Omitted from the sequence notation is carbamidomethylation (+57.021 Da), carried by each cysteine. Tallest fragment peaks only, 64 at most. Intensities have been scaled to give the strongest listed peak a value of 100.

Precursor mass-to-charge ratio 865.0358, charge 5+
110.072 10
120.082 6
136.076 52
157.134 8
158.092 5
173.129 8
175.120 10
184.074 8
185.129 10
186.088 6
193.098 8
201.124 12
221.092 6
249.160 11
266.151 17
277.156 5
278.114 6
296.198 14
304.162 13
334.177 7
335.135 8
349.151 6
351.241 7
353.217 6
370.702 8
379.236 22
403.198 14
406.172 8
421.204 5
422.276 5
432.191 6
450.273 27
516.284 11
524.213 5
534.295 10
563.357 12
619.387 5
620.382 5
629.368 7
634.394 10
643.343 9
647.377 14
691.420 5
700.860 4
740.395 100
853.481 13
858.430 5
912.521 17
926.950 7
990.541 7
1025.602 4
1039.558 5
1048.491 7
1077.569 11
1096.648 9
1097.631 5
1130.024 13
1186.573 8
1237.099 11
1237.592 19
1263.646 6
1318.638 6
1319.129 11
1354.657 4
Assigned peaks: {"110.072": "Imm-H", "136.076": "Imm-Y", "157.134": "int AL-CO", "158.092": "y1-NH3", "173.129": "a2", "175.120": "y1", "185.129": "int AL", "186.088": "int NA", "193.098": "int YG-CO", "201.124": "b2", "221.092": "int YG", "249.160": "int LY-CO", "266.151": "int PPA", "277.156": "int LY", "278.114": "int YN", "296.198": "b3-H2O", "304.162": "y2", "334.177": "int LYG", "335.135": "int GYN", "349.151": "int YNA", "353.217": "int PALA", "370.702": "y6^2", "379.236": "int IPPA", "406.172": "int AGYN", "450.273": "int PPALA", "516.284": "b5-H2O", "534.295": "b5", "563.357": "int PPALAL", "619.387": "a6", "629.368": "b6-H2O", "643.343": "y5", "647.377": "b6", "700.860": "y11^2", "740.395": "y6", "853.481": "y7", "858.430": "y13^2", "912.521": "b9", "926.950": "y14^2", "990.541": "y8", "1025.602": "b10", "1048.491": "y16^2", "1077.569": "y9", "1096.648": "b11", "1130.024": "y17^2", "1186.573": "y18^2", "1237.099": "y19^2", "1237.592": "y19^2 13C", "1263.646": "y10", "1318.638": "y20^2", "1319.129": "y20^2 13C"}
Plausible peptides:
* ISLYGIPPALALAGYNAYTLYNEHWEHWSHLPPLEER (prob. 0.99)
Mods: none
Monoisotopic mass: 4320.1433 Da
Explained intensity: 87%
Backbone bonds with an ion: 22 of 36
Precursor neutral mass: 4320.143 Da

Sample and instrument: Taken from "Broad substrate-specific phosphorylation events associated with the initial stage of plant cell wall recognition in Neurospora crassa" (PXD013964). The sample is from Neurospora crassa. The sample: strain: FGSC 2489; genotype: wild type; medium: Vogel's salts, pre-grown on 2% sucrose; treatment: cellobiose; dose: 0.5%; time: 2 minute. Enzyme: trypsin. Run on Q Exactive.